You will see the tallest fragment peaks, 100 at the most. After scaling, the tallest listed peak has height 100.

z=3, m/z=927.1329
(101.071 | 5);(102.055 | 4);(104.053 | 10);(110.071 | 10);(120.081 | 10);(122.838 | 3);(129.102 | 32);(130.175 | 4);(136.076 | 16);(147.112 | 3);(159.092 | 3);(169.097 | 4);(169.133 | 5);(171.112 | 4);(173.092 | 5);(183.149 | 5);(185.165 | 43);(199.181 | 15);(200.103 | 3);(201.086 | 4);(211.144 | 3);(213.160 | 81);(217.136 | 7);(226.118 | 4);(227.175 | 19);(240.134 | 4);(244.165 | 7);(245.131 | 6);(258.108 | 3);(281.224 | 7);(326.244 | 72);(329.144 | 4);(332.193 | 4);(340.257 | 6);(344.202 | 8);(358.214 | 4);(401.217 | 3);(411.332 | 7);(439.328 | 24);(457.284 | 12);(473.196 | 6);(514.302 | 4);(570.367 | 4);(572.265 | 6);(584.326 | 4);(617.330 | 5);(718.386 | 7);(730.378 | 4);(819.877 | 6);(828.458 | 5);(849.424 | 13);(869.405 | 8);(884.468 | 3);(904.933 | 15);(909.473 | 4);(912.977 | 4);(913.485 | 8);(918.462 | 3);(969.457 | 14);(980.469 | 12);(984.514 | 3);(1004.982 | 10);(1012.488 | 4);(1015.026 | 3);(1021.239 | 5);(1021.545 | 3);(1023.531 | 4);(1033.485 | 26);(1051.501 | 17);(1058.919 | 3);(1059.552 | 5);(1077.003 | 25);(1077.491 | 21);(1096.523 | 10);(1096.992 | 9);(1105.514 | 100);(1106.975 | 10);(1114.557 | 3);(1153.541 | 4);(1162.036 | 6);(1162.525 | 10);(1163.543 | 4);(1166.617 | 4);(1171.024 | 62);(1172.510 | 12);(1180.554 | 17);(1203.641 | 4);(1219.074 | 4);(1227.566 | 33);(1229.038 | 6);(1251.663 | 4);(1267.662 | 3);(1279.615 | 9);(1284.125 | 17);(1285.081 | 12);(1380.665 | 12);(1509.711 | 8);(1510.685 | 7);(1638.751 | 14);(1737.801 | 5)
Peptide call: VIILMGSGAEAVEETVEAMMTRENAK (near certain)
Mods: none
Elemental formula: C116H199N31O41S3
Monoisotopic mass: 2778.3602 Da
Precursor error: +6.0 ppm
Explained intensity: 74%
Source protein: Pyruvate flavodoxin/ferredoxin oxidoreductase domain protein (Amuc_0799, B2UQ98)
Position in protein: 276-301
Species: Akkermansia muciniphila
Stretches of unproven order: V1-I2, R22-E23, N24-A25
Explained peaks: 147.112 y1; 332.193 y3; 617.330 y5; 718.386 y6; 849.424 y7; 980.469 y8; 1051.501 y9; 1180.554 y10; 1279.615 y11; 1380.665 y12; 1509.711 y13; 1638.751 y14; 819.877 y14++; 1737.801 y15; 869.405 y15++; 904.933 y16++; 969.457 y17++; 1004.982 y18++; 1033.485 y19++; 1077.003 y20++; 1105.514 y21++; 1171.024 y22++; 1227.566 y23++; 1284.125 y24++; 213.160 b2; 326.244 b3; 439.328 b4; 570.367 b5; 129.102 y1-H2O; 1162.525 y10-H2O; 1096.523 y21-H2O++; 1096.992 y21-NH3++; 1162.036 y22-H2O++; 1219.074 y23-NH3++; 185.165 a2; 411.332 a4; 171.112 int. AV; 173.092 int. AE-CO; 199.181 int. II-CO; 201.086 int. AE; 217.136 int. LM-CO; 227.175 int. II; 245.131 int. LM; 258.108 int. GAE; 329.144 int. GAEA; 340.257 int. IIL; 358.214 int. ILM; 102.055 Imm-E; 104.053 Imm-M

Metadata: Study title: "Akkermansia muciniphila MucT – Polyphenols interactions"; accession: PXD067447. organism=Akkermansia muciniphila ATCC BAA-835. Conditions of this sample: strain: MucT (ATCC BAA-835); material: cells; medium: basal medium; treatment: vehicle control; time: 12 h. Cleaved with trypsin. Precursors were fragmented using HCD; instrument: Orbitrap Exploris 480.